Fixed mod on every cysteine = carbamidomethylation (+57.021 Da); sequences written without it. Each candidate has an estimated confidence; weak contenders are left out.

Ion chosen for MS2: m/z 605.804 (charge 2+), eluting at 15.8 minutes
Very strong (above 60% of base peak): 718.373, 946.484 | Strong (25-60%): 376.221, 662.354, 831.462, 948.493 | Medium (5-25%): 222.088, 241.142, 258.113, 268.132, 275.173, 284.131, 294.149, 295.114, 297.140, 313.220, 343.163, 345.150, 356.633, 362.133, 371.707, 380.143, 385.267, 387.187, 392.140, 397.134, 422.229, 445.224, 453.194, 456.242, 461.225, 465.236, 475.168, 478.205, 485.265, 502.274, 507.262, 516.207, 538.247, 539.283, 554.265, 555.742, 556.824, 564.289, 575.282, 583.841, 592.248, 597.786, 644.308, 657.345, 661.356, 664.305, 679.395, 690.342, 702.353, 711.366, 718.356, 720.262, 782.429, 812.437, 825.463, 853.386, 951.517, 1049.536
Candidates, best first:
1. YTDLGGLDTQK, 0.99
Modifications: none
Chemical formula: C52H83N13O20
Backbone bonds with an ion: 6 of 10
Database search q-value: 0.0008
Protein: 26S protease regulatory subunit 6B, putative (PBANKA_0715600, A0A509AIQ8)
Position in protein: 140-150
Organism: Plasmodium berghei
Neutral mass: 1209.593 Da
Order not fixed by the main ion series: Y1-T2, G6-D8, Q10-K11
Fragment ions: 275.173 y2; 343.163 int DLGG; 362.133 b3-H2O; 376.221 y3; 380.143 b3; 387.187 int TDLG; 465.236 y9-NH3^2+; 661.356 y6; 702.353 b7-H2O; 718.373 y7; 831.462 y8; 946.484 y9

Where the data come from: Protein cleavage by trypsin. Note that the instrument was timsTOF Pro.